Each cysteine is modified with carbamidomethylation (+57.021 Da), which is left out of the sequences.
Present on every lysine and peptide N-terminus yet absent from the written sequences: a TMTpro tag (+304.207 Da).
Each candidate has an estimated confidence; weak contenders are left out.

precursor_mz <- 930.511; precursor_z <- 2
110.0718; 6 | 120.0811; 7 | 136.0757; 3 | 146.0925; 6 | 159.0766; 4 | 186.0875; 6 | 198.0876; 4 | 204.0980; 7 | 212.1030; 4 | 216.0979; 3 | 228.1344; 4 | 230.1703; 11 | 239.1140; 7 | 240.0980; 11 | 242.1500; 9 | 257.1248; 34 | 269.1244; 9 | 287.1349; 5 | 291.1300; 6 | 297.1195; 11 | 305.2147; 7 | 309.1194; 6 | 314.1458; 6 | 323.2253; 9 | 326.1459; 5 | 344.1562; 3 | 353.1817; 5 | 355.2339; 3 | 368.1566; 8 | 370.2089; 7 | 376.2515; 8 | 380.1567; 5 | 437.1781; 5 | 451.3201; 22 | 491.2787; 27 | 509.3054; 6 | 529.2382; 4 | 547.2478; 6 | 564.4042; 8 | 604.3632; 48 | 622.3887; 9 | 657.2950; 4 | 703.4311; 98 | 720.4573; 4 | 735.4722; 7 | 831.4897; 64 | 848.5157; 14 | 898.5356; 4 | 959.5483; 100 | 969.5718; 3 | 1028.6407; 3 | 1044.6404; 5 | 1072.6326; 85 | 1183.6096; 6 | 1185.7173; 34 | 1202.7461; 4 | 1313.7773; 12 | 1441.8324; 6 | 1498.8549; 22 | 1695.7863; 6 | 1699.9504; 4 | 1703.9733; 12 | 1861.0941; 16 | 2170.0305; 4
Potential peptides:
* ADIVQQLLQQGASAN	99%
PTMs: only the fixed ones; Elemental formula: C73[13C]7H135N21[15N]2O27; Backbone bonds with an ion: 13 of 14; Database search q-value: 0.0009; Taxon: Python bivittatus; Precursor neutral mass: 1859.007 Da; Stretches of unproven order: A14-N15
Interpreted peaks:
159.0766,int. AS
186.0875,y2-H2O
198.0876,int. GAS-H2O
204.0980,y2
216.0979,int. GAS
228.1344,int. VQ
242.1500,int. QL
257.1248,int. QQ
287.1349,int. GASA
291.1300,y3
305.2147,whole tag
314.1458,int. QQG
344.1562,y4-H2O
355.2339,int. QLL
370.2089,int. QQL
376.2515,b1
491.2787,b2
529.2382,y6-H2O
547.2478,y6
604.3632,b3
657.2950,y7-H2O
703.4311,b4
831.4897,b5
959.5483,b6
1044.6404,a7
1072.6326,b7
1185.7173,b8
1313.7773,b9
1441.8324,b10
1498.8549,b11

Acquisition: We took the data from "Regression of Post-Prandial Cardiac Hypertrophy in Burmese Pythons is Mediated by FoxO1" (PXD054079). organism=Python bivittatus. Experimental condition: material: heart ventricle tissue; mixed: pooled feeding timepoints (TMT multiplex). Digestion: trypsin. Recorded on Q Exactive HF-X. The peak lists were processed by MaxQuant, which moves fragments of known charge to their 1+ m/z.